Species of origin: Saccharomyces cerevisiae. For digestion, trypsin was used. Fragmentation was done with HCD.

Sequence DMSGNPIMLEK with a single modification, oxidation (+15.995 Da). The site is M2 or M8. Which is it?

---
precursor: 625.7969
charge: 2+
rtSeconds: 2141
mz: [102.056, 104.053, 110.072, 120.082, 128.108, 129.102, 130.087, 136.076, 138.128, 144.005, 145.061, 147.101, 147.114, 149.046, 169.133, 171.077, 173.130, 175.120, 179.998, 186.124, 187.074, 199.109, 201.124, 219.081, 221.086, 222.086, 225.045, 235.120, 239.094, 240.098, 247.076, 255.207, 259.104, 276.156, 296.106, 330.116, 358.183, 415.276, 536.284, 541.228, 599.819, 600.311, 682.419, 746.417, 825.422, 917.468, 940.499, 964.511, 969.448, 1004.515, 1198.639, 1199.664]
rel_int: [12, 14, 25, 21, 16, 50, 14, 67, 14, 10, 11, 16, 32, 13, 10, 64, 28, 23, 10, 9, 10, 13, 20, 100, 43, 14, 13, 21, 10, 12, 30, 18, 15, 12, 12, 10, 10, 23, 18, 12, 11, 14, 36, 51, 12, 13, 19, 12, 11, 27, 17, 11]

Judged by b(2) at 247.076, y(6) at 746.417 and y(9) at 1004.515, the fit is to M8 and not to M2. The modification is assigned to M8: DMSGNPIM(ox)LEK.

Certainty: 0.99
Fragment matches: immonium E (102.056), immonium M (104.053), y(1)-H2O (129.102), y(1)-NH3 (130.087), y(1) (147.114), a(2) (219.081), b(2) (247.076), internal-SGN (259.104), y(2) (276.156), internal-PIM(ox) (358.183), y(4) (536.284), internal-PIM(ox)LE (600.311), y(6)-CH4SO (682.419), y(6) (746.417), y(9) (1004.515)